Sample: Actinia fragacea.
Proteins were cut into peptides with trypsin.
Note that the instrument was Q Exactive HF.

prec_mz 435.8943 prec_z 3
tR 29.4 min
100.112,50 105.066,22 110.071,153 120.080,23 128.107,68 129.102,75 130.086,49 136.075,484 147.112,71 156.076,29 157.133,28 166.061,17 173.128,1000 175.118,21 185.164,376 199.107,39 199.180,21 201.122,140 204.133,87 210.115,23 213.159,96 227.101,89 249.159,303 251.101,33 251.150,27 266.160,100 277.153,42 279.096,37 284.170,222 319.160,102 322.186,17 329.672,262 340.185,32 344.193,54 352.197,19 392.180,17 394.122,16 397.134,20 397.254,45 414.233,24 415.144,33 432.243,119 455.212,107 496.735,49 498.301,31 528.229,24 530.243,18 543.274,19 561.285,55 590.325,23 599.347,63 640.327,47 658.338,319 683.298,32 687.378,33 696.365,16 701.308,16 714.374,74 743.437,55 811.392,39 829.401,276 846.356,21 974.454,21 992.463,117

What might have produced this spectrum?
SILYDDTTIHK (0.99)

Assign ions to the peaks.
147.112 is y1, 284.170 is y2, 397.254 is y3, 498.301 is y4, 599.347 is y5, 714.374 is y6, 829.401 is y7, 992.463 is y8, 496.735 is y8++, 201.122 is b2, 129.102 is y1-H2O, 130.086 is y1-NH3, 266.160 is y2-H2O, 696.365 is y6-H2O, 811.392 is y7-H2O, 974.454 is y8-H2O, 173.128 is a2, 249.159 is int. LY-CO, 251.101 is int. YD-CO, 251.150 is int. IH, 277.153 is int. LY, 279.096 is int. YD, 352.197 is int. TIH, 392.180 is int. LYD, 394.122 is int. YDD, 110.071 is H immonium, 136.075 is Y immonium